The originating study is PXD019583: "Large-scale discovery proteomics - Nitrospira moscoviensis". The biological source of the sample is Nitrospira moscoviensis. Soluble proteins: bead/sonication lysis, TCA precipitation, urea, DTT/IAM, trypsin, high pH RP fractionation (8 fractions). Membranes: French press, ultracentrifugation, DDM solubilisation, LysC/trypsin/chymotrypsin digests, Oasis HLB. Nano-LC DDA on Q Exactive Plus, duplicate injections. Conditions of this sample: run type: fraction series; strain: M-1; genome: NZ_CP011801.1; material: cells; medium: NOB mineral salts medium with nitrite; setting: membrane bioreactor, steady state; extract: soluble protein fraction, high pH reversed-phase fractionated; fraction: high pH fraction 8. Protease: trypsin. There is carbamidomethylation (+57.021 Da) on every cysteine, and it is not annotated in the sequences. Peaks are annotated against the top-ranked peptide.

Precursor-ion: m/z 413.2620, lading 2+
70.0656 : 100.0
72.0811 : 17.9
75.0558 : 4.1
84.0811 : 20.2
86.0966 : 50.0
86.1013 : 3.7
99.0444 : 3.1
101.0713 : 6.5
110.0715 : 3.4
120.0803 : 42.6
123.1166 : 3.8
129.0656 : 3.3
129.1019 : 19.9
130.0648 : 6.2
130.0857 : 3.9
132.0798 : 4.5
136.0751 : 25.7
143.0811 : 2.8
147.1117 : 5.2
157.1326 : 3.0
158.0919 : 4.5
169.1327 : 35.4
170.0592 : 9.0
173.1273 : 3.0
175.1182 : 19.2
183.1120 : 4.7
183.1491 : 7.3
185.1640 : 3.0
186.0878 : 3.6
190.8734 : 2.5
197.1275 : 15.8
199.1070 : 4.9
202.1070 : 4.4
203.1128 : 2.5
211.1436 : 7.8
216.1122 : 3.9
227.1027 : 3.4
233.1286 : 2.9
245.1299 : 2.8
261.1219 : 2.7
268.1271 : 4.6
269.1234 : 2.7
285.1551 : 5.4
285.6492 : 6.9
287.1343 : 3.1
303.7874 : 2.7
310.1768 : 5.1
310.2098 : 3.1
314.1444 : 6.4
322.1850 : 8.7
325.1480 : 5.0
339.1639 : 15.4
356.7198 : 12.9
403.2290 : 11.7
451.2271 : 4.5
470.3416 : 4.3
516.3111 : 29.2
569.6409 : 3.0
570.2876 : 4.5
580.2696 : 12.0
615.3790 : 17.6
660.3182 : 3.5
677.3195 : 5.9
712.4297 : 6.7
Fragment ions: y1 (175.1182); y3 (403.2290); y4 (516.3111); y5 (615.3790); y6 (712.4297); y6(2+) (356.7198); b2 (211.1436); b3 (310.2098); y1-17 (158.0919); y2-17 (287.1343); a2 (183.1491); PV-28 internal (169.1327); PV internal (197.1275); imm(P) (70.0656); imm(V) (72.0811); imm(L/I) (86.0966)
Candidates:
1. LPVLVER: 65%
2. IPVLVER: 35%
The sequence fits with Ile and with Leu.
Observed mass: 824.509 Da